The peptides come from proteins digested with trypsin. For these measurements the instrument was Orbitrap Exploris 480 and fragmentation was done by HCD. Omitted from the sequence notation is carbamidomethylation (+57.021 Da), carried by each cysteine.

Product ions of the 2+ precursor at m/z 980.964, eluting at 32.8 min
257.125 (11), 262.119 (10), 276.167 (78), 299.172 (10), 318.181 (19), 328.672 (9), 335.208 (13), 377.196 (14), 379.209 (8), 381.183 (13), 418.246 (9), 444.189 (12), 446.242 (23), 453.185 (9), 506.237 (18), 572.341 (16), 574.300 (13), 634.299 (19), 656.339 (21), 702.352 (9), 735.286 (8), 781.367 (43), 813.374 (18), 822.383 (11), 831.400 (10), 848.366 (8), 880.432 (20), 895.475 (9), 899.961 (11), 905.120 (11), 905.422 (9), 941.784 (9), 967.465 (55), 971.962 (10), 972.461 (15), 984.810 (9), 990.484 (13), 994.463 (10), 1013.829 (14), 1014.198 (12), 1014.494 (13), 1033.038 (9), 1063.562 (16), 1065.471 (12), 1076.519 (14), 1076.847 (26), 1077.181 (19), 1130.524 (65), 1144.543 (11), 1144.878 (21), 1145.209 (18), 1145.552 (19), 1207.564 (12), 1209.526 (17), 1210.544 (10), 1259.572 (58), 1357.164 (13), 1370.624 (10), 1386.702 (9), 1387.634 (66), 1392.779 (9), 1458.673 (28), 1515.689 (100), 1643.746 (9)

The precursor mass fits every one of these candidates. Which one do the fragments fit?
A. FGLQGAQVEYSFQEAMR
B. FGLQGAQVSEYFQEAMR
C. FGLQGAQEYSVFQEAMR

Choice C (FGLQGAQEYSVFQEAMR). b and y ions that find a matching peak: 14 for A, 14 for B and 19 for C.

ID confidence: very high
Matched peaks: QGA internal (257.13) | GLQ internal (299.17) | b3 (318.18) | y3 (377.20) | a4 (418.25) | b4 (446.24) | y4 (506.24) | b6 (574.30) | y5 (634.30) | b7 (702.35) | y6 (781.37) | y14^2 (822.38) | b8 (831.40) | y7 (880.43) | y8 (967.47) | parent-H2O^2 (971.96) | parent-NH3^2 (972.46) | b9 (994.46) | y9 (1130.52) | y10 (1259.57) | y11-NH3 (1370.62) | y11 (1387.63) | y12 (1458.67) | y13 (1515.69) | y14 (1643.75)